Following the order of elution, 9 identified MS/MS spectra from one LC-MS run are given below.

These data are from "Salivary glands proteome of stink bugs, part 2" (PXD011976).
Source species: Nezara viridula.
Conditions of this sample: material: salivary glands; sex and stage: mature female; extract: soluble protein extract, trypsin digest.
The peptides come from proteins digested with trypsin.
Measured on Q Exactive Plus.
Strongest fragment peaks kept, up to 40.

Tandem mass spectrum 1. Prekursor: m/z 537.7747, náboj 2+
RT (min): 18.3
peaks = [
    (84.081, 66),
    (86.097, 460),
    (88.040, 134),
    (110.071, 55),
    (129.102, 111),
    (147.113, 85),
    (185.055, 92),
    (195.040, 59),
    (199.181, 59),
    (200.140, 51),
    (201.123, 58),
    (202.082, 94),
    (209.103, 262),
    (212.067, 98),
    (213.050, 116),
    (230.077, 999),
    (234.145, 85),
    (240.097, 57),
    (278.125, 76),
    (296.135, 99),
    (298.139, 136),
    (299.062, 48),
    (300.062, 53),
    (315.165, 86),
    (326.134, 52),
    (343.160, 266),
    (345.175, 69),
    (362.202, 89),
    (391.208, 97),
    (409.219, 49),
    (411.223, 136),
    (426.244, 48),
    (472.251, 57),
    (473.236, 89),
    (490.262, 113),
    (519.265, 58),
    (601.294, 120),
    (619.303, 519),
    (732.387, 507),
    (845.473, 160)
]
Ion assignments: 84.081 = K-NH3 immonium | 86.097 = L/I immonium | 88.040 = D immonium | 129.102 = y1-H2O+ | 147.113 = y1+ | 200.140 = a2+ | 315.165 = a3+ | 326.134 = b3-NH3+ | 343.160 = b3+ | 473.236 = y4-H2O+ | 601.294 = y5-H2O+ | 619.303 = y5+ | 732.387 = y6+
Hits:
* INDIQNTEK (confidence 90%)
Precursor mass error: -0.4 ppm
Taxon: Nezara viridula
Order not fixed by the main ion series: I1-D3, Q5-E8

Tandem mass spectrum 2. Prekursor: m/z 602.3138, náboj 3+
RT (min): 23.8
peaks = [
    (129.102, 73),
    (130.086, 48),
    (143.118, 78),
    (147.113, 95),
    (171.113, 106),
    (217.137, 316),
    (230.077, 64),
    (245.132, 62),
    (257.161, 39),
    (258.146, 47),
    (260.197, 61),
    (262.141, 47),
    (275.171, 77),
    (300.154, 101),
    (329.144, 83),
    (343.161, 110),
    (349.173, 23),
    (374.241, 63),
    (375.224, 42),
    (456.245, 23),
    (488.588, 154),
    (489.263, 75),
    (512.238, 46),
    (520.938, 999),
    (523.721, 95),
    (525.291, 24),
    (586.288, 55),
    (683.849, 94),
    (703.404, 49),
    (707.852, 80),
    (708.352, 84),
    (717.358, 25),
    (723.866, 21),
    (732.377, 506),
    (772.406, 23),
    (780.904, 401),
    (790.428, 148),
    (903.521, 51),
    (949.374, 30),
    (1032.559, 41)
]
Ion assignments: 129.102 = y1-H2O+ | 130.086 = y1-NH3+ | 147.113 = y1+ | 217.137 = a2+ | 245.132 = b2+ | 262.141 = y2+ | 349.173 = y3+ | 488.588 = y13+++ | 512.238 = y4+ | 520.938 = y14+++ | 683.849 = y12++ | 723.866 = y13-NH3++ | 732.377 = y13++ | 772.406 = b14++ | 780.904 = y14++
Hits:
* MIPPSSRPQVTVYSDK (confidence 90%)
Precursor mass error: +0.4 ppm
Taxon: Nezara viridula
Order not fixed by the main ion series: M1-I2, S5-V12

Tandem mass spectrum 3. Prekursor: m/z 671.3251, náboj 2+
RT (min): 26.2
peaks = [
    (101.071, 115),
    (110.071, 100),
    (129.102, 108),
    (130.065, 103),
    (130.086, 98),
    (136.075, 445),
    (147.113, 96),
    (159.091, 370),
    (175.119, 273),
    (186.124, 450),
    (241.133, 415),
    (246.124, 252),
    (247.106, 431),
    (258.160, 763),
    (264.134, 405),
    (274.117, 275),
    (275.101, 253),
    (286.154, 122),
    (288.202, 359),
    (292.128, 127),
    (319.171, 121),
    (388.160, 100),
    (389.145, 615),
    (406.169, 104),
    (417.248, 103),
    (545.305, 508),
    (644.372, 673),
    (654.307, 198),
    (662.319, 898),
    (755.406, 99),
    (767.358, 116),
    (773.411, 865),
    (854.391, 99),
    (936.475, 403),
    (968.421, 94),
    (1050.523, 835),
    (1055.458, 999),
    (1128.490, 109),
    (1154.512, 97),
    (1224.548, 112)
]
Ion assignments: 101.071 = a1+ | 136.075 = Y immonium | 175.119 = y1+ | 264.134 = a2+ | 274.117 = b2-H2O+ | 275.101 = b2-NH3+ | 288.202 = y2+ | 292.128 = b2+ | 388.160 = b3-H2O+ | 389.145 = b3-NH3+ | 406.169 = b3+ | 417.248 = y3+ | 545.305 = y4+ | 644.372 = y5+ | 662.319 = precursor-H2O++ | 755.406 = y6-H2O+ | 773.411 = y6+ | 936.475 = y7+ | 1050.523 = y8+
Hits:
* QYNYEVQELR (confidence 99%)
Precursor mass error: -0.3 ppm
Taxon: Nezara viridula
Order not fixed by the main ion series: Q1-Y2

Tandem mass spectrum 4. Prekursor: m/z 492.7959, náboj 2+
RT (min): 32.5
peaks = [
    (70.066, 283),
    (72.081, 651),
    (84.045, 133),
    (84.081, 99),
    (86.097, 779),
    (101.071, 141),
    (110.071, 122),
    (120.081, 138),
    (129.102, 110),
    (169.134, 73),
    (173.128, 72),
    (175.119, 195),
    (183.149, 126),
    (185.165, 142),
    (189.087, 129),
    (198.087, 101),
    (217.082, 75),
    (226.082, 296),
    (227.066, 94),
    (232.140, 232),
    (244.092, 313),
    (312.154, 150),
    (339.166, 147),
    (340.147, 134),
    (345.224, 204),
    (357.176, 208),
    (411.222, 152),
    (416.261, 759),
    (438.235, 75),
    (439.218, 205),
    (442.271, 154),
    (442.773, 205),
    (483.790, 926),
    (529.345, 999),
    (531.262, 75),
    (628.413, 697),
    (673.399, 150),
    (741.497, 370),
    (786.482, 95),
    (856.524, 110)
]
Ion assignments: 72.081 = V immonium | 84.045 = Q-NH3 immonium | 86.097 = L/I immonium | 101.071 = a1+ | 175.119 = y1+ | 226.082 = b2-H2O+ | 227.066 = b2-NH3+ | 232.140 = y2+ | 244.092 = b2+ | 339.166 = b3-H2O+ | 340.147 = b3-NH3+ | 345.224 = y3+ | 357.176 = b3+ | 416.261 = y4+ | 438.235 = b4-H2O+ | 439.218 = b4-NH3+ | 483.790 = precursor-H2O++ | 529.345 = y5+ | 628.413 = y6+ | 741.497 = y7+ | 856.524 = y8+
Hits:
* QDIVLAIGR (confidence 99%)
Precursor mass error: +0.9 ppm
Taxon: Nezara viridula
Order not fixed by the main ion series: none

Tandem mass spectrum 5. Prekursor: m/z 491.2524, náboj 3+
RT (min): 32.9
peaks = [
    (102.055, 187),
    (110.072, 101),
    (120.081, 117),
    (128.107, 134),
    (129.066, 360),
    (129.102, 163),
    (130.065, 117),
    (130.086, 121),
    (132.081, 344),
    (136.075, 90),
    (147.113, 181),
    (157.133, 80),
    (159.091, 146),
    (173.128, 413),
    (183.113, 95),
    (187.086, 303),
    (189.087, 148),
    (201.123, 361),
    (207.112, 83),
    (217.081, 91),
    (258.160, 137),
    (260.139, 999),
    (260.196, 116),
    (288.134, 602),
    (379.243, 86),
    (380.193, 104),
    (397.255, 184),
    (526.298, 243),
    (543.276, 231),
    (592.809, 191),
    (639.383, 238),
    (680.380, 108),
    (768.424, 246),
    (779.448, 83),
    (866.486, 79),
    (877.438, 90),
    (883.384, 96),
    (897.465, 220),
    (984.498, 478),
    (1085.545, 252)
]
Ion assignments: 102.055 = E immonium | 110.072 = H immonium | 129.102 = y1-H2O+ | 130.086 = y1-NH3+ | 147.113 = y1+ | 159.091 = W immonium | 173.128 = internal VT-CO | 183.113 = internal VT-H2O | 189.087 = internal TS | 201.123 = internal VT | 217.081 = internal SE | 260.139 = a2+ | 260.196 = y2+ | 288.134 = b2+ | 379.243 = y3-H2O+ | 380.193 = internal IEH | 397.255 = y3+ | 526.298 = y4+ | 543.276 = y9++ | 592.809 = y10++ | 639.383 = y5+ | 768.424 = y6+ | 897.465 = y7+ | 984.498 = y8+ | 1085.545 = y9+
Hits:
* TWVTSEEIEHLK (confidence 99%)
Precursor mass error: -0.1 ppm
Taxon: Nezara viridula
Order not fixed by the main ion series: T1-W2

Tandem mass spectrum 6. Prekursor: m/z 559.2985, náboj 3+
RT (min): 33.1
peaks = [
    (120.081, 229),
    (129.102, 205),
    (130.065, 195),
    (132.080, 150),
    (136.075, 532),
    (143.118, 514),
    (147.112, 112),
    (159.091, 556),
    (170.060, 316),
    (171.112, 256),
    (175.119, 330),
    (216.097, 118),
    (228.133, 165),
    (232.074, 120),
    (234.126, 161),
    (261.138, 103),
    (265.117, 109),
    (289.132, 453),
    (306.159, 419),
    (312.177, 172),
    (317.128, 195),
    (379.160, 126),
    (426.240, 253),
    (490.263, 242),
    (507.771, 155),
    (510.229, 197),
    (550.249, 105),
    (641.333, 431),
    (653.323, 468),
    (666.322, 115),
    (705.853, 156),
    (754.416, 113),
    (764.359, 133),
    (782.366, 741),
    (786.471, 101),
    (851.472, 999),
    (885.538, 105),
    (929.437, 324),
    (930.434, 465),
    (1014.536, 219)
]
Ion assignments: 136.075 = Y immonium | 143.118 = a2+ | 171.112 = b2+ | 175.119 = y1+ | 312.177 = y2+ | 379.160 = internal NTY | 426.240 = y7++ | 507.771 = y8++ | 641.333 = y5+ | 754.416 = y6+ | 851.472 = y7+ | 1014.536 = y8+
Hits:
* AVINTYYPITVEHR (confidence 99%)
Precursor mass error: +0.4 ppm
Taxon: Nezara viridula
Order not fixed by the main ion series: A1-V2, I3-Y6, T10-E12
Further peaks fit a co-eluting peptide: WFEYSVER (2+, m/z 558.26): 490.263 = y4+ | 653.323 = y5+ | 782.366 = y6+ | 929.437 = y7+

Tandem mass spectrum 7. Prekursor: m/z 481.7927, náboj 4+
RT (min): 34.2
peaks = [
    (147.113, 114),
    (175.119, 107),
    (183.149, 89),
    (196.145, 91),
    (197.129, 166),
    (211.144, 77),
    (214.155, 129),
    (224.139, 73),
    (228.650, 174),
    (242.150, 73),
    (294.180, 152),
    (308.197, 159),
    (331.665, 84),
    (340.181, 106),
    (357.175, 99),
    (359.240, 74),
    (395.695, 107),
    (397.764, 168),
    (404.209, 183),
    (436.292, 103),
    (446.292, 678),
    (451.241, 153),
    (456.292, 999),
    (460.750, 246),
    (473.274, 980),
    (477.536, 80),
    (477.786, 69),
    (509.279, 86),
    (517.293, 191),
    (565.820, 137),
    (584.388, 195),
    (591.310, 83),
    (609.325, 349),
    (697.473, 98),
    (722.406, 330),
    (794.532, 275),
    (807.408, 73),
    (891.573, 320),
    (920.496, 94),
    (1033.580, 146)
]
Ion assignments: 175.119 = y1+ | 183.149 = internal LP-CO | 211.144 = internal LP | 214.155 = internal QL-CO | 228.650 = y4++ | 242.150 = internal QL | 308.197 = internal LPP | 331.665 = b6-NH3++ | 340.181 = b6++ | 357.175 = internal LDQ | 359.240 = y3+ | 395.695 = b7-NH3++ | 397.764 = y7++ | 404.209 = b7++ | 436.292 = internal PPLK | 446.292 = y8++ | 451.241 = b4+ | 456.292 = y4+ | 460.750 = b8++ | 477.536 = precursor-NH3++++ | 477.786 = precursor-NH3++++ isotope | 517.293 = b9++ | 565.820 = b10++ | 584.388 = y5+ | 697.473 = y6+ | 794.532 = y7+ | 807.408 = b7+ | 891.573 = y8+ | 920.496 = b8+ | 1033.580 = b9+
Hits:
* KQGHLDQLLPPLKPLAR (confidence 99%)
Precursor mass error: -0.1 ppm
Taxon: Nezara viridula
Order not fixed by the main ion series: K1-H4, L5-D6, L15-A16

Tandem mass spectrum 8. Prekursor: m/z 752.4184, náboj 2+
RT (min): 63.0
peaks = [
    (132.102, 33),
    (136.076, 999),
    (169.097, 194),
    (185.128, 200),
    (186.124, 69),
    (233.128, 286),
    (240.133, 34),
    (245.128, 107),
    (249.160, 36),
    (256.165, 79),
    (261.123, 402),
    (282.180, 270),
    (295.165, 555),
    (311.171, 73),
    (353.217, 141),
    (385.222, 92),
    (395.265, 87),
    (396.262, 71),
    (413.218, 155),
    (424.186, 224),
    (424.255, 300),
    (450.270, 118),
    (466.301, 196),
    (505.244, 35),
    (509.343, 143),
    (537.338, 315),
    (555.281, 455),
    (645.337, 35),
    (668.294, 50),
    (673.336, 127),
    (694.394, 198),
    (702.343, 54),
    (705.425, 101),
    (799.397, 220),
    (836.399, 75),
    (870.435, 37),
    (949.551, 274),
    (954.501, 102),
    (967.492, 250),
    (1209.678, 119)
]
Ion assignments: 132.102 = y1+ | 136.076 = Y immonium | 169.097 = internal AP | 185.128 = b2+ | 233.128 = internal PY-CO | 240.133 = internal AAP | 245.128 = internal PF | 256.165 = b3+ | 261.123 = internal PY | 282.180 = internal PAL | 295.165 = y2+ | 311.171 = internal AAPA | 353.217 = b4+ | 396.262 = a5+ | 413.218 = internal PAPF | 424.186 = internal PYY | 424.255 = b5+ | 450.270 = internal PALPA | 505.244 = internal PFPY | 509.343 = a6+ | 537.338 = b6+ | 555.281 = y4+ | 673.336 = internal PAPFPY | 702.343 = y5+ | 705.425 = b8+ | 799.397 = y6+ | 870.435 = y7+ | 949.551 = b10+ | 967.492 = y8+ | 1209.678 = b12+
Hits:
* LAAPALPAPFPYYI (confidence 99%)
Precursor mass error: +3.3 ppm
Taxon: Nezara viridula
Order not fixed by the main ion series: L1-A2, P11-Y12

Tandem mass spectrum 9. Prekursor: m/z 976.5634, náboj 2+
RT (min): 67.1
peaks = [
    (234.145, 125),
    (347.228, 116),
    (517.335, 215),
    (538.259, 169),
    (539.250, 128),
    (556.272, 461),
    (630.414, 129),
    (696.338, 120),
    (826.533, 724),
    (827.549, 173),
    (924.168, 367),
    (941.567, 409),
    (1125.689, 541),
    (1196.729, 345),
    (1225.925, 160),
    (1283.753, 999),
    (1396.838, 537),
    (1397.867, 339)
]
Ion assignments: 234.145 = y2+ | 347.228 = y3+ | 517.335 = y5+ | 538.259 = b5-H2O+ | 539.250 = b5-NH3+ | 556.272 = b5+ | 630.414 = y6+ | 826.533 = y8+ | 941.567 = y9+ | 1125.689 = y11+ | 1196.729 = y12+ | 1283.753 = y13+ | 1396.838 = y14+
Hits:
* EAQNLISAAIDPVIGILSK (confidence 90%)
Precursor mass error: +6.8 ppm
Taxon: Nezara viridula
Order not fixed by the main ion series: E1-L5, A9-I10, P12-V13, G15-I16, S18-K19